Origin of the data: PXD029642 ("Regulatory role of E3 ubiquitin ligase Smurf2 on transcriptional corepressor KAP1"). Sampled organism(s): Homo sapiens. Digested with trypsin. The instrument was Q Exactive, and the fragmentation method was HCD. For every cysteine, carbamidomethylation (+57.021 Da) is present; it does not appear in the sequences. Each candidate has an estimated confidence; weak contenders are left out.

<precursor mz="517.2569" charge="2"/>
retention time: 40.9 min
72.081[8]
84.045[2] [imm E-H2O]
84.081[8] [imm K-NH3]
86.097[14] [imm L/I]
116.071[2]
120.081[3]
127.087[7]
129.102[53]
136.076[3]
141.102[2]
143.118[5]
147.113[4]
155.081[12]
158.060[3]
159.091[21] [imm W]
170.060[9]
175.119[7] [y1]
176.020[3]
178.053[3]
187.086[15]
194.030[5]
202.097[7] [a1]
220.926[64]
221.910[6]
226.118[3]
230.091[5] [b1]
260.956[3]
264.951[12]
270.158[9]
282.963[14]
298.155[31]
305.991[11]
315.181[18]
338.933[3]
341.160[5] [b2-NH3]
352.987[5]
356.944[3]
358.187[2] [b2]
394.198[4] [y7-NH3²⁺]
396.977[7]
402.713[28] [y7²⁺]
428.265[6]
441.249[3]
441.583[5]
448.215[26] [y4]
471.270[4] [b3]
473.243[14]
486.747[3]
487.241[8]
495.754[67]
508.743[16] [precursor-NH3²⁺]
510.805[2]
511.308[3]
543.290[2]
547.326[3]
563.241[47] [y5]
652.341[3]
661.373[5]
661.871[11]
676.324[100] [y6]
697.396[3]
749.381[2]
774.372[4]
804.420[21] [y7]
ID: [+43.0058]-WKIDGSER
P(correct): 0.85
Competing matches: none
Chemical formula: C44H68N14O15; Calculated monoisotopic mass: 1032.4989 Da; Share of listed intensity explained: 40%; Cleavages seen: 5 of 7